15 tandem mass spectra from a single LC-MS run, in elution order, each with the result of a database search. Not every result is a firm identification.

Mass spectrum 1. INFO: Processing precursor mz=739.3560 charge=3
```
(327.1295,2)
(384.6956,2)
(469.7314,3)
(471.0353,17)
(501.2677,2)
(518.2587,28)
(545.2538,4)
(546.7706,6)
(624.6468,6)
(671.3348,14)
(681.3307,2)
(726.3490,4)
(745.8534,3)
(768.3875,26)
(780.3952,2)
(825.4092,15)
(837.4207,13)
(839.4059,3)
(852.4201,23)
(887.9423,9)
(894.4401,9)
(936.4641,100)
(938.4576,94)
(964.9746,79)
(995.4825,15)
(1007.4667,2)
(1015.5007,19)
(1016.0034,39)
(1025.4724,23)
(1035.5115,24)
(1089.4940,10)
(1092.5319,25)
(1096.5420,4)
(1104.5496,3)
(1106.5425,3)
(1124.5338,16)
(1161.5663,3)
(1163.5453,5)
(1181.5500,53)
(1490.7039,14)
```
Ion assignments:
1181.5500  y9
1163.5453  y9-H2O
Best candidate: MAVDDFNLKYENEHSFKK picked at isotope +1
Certainty: 25%

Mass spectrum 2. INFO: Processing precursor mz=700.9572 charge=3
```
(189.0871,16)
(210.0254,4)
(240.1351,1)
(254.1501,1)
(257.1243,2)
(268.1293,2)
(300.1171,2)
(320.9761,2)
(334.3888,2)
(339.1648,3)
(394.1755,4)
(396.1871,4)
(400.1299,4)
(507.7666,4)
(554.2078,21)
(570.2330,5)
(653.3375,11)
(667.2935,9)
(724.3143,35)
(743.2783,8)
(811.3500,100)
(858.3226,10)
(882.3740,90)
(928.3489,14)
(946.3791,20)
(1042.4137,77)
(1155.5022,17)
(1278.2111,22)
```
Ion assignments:
394.1755  y3
554.2078  y4
667.2935  y5
724.3143  y6
811.3500  y7
882.3740  y8
1042.4137  y9
1155.5022  y10
946.3791  b10
400.1299  b3-H2O
743.2783  b7-H2O
928.3489  b10-H2O
257.1243  internal-QAG
Best candidate: EQC(cam)GSQAGGALC(cam)ASGLC(cam)C(cam)SK
Certainty: 90%
Theoretical neutral mass: 2099.8493 Da | Precursor error: +0.2 ppm | Order taken from the database: E1-A10, C18-K20

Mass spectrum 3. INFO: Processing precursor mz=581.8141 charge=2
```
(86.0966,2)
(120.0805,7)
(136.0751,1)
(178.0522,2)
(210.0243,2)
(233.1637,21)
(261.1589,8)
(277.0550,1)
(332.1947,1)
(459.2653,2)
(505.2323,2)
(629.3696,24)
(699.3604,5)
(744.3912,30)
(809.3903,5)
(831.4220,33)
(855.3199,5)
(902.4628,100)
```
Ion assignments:
459.2653  y4
629.3696  y6
744.3912  y7
831.4220  y8
902.4628  y9
261.1589  b2
332.1947  b3
233.1637  a2
86.0966  imm(L/I)
120.0805  imm(F)
Best candidate: FIASN(deam)GLNAVR
Certainty: 99%
Theoretical neutral mass: 1161.6142 Da | Precursor error: -0.5 ppm | Order taken from the database: F1-I2, G6-L7, N8-R11

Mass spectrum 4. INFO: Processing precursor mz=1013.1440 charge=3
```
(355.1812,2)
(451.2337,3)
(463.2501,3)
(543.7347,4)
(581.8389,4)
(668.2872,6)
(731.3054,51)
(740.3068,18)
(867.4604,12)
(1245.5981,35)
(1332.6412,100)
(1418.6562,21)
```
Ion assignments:
463.2501  y5
867.4604  y9
1245.5981  y13
1332.6412  y14
668.2872  b14^2
740.3068  b16^2
731.3054  b16-H2O^2
Best candidate: DDN(deam)GHGTHVASTAAGSLISGASYYGLASGTAK
Certainty: 60%

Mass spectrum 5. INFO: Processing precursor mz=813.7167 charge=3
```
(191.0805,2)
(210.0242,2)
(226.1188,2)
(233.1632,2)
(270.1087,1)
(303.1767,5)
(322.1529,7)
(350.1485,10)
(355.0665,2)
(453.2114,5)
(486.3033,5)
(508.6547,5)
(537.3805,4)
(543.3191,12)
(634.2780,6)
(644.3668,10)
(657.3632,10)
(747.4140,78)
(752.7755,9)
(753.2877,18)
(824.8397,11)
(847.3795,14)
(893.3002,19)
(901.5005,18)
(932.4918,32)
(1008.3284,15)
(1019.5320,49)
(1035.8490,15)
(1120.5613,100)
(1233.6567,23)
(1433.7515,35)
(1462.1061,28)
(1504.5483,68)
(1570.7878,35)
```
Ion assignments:
486.3033  y4
543.3191  y5
747.4140  y7
932.4918  y9
1019.5320  y10
1120.5613  y11
1233.6567  y12
1433.7515  y14
350.1485  b2
322.1529  a2
Best candidate: YWMNNC(cam)HSLITSGQGFGPTIR
Certainty: 90%
Theoretical neutral mass: 2438.1260 Da | Precursor error: +0.9 ppm | Order taken from the database: Y1-W2, M3-H7, S8-L9, G13-Q14, G15-F16, P18-R21

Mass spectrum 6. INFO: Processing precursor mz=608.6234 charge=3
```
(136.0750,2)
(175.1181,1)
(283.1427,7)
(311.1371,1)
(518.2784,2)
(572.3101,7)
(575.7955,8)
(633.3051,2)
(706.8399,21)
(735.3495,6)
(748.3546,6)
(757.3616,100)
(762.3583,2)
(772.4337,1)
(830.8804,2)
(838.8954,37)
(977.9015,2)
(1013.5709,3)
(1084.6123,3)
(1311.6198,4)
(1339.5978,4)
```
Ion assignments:
175.1181  y1
572.3101  y5
772.4337  y7
1013.5709  y9
575.7955  y10^2
633.3051  y11^2
706.8399  y12^2
757.3616  y13^2
838.8954  y14^2
311.1371  b2
748.3546  y13-H2O^2
283.1427  a2
136.0750  imm(Y)
Best candidate: FYTFDDLQTVSNPVR, carrying a sodium ion in place of a proton (+21.982 Da) at an undetermined site
Certainty: 90%

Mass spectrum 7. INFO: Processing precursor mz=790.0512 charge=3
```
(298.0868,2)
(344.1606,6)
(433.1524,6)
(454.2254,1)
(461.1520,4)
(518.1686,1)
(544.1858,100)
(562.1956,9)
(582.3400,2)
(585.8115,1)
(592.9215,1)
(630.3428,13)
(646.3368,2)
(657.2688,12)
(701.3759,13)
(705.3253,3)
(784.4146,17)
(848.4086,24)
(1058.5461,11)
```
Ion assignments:
630.3428  y5
701.3759  y6
848.4086  y7
1058.5461  y9
784.4146  y7-CH4SO
Best candidate: LEGEFQITN(deam)GYGPIM(ox)APQVMR
Certainty: 50%
Next best: LEGEFQITNGYGPIM(ox)APQVMR picked at isotope +1 (prob. 5%)

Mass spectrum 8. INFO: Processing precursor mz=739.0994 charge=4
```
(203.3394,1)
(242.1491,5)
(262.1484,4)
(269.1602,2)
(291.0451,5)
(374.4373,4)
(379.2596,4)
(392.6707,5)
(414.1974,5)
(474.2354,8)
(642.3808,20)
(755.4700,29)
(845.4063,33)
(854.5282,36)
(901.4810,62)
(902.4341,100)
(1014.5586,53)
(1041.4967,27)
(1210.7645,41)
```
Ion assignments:
262.1484  y2
845.4063  y8
902.4341  y9
474.2354  b5
901.4810  b9
1014.5586  b10
414.1974  y8-H2O^2
Best candidate: VPGYGVITNIIN(deam)GQFEC(cam)GMGPNTAAESR
Certainty: 55%

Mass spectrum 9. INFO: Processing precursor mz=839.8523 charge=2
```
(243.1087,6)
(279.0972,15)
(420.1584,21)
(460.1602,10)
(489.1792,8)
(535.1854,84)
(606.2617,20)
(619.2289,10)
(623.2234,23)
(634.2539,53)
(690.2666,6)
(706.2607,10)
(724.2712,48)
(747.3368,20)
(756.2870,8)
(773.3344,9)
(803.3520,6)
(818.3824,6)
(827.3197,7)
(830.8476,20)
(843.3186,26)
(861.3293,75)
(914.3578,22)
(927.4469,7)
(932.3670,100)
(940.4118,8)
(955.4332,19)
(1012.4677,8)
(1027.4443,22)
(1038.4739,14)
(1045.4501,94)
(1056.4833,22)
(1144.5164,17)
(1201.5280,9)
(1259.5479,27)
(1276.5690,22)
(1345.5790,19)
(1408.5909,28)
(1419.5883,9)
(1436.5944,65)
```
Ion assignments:
243.1087  y2
460.1602  y4
623.2234  y5
724.2712  y6
861.3293  y7
932.3670  y8
1045.4501  y9
1144.5164  y10
1259.5479  y11
420.1584  b3
535.1854  b4
634.2539  b5
747.3368  b6
818.3824  b7
955.4332  b8
1056.4833  b9
1276.5690  b11
1436.5944  b12
706.2607  y6-H2O
843.3186  y7-H2O
914.3578  y8-H2O
1027.4443  y9-H2O
1038.4739  b9-H2O
1201.5280  b10-H2O
606.2617  a5
830.8476  parent-H2O^2
279.0972  internal-YD
Best candidate: C(pyrocam)LYDVLAHTYGC(cam)HS
Certainty: 70%

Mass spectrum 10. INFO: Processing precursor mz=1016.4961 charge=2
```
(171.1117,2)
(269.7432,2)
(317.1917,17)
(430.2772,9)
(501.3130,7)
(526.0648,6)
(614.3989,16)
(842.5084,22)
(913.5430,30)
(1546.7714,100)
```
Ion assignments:
317.1917  y3
430.2772  y4
501.3130  y5
614.3989  y6
842.5084  y8
913.5430  y9
Best candidate: NTC(cam)PNVSVSC(cam)ADILAIAAR
Certainty: 90%
Theoretical neutral mass: 2030.9877 Da | Precursor error: -5.0 ppm | Order taken from the database: N1-C10, D12-I13, A17-R19

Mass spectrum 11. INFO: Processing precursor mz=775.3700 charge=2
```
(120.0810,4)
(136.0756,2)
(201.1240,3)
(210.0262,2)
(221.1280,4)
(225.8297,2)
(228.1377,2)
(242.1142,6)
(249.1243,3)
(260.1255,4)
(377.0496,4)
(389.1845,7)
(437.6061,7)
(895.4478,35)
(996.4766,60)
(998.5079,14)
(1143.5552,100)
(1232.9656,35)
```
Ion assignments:
895.4478  y8
996.4766  y9
1143.5552  y10
260.1255  b3
242.1142  b3-H2O
389.1845  b4-H2O
221.1280  internal-TF-CO
249.1243  internal-TF
120.0810  imm(F)
Best candidate: SATFFTDFANAMVK
Certainty: 90%
Theoretical neutral mass: 1548.7283 Da | Precursor error: -1.8 ppm | Order taken from the database: S1-T3, D7-K14

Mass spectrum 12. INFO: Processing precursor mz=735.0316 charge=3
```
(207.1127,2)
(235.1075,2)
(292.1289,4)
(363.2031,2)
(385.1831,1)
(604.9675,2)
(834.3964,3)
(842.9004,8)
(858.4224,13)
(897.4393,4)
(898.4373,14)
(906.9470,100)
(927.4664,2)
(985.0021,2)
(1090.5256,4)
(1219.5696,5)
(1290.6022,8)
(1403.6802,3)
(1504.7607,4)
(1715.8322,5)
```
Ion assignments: none
Best candidate: unassigned

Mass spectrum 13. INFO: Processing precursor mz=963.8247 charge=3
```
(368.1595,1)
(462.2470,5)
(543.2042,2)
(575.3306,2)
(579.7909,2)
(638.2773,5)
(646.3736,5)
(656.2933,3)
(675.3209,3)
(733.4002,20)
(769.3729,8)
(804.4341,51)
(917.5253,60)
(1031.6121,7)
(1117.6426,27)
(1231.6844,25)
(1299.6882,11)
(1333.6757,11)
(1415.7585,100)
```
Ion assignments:
462.2470  y3
575.3306  y4
646.3736  y5
733.4002  y6
804.4341  y7
917.5253  y8
1117.6426  y10
1231.6844  y11
1415.7585  y13
543.2042  b6-H2O
656.2933  b7-H2O
769.3729  b8-H2O
Best candidate: ESN(deam)GATLLSSSLQANPSNSLIASAITWR
Certainty: 90%
Theoretical neutral mass: 2888.4516 Da | Precursor error: +0.2 ppm | Order taken from the database: E1-N15, P16-S17, S19-L20, T26-R28

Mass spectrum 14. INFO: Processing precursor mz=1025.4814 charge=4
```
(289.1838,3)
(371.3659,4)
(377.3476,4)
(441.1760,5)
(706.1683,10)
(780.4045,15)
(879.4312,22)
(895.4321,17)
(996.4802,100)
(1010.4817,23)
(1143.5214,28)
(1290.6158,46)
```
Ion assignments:
780.4045  y7
895.4321  y8
996.4802  y9
1290.6158  y11
879.4312  b8
Best candidate: GLLHSDQQLSSGGSTDSIVNTYSSNSATFFTDFANAMVK picked at isotope +1
Certainty: 55%

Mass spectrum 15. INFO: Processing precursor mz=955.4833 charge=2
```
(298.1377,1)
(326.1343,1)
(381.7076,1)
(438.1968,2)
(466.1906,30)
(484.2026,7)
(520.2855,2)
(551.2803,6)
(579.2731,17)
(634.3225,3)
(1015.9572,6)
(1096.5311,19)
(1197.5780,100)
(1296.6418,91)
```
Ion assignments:
520.2855  y4
634.3225  y5
1096.5311  y9
1197.5780  y10
1296.6418  y11
326.1343  b3-NH3
484.2026  b5-NH3
Best candidate: QDVGTIVTSDLFNEMLK
Certainty: 90%
Theoretical neutral mass: 1908.9503 Da | Precursor error: +0.9 ppm | Order taken from the database: Q1-I6, S9-F12, E14-K17

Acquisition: The protein sample was treated with trypsin for digestion. Instrument used: Q Exactive.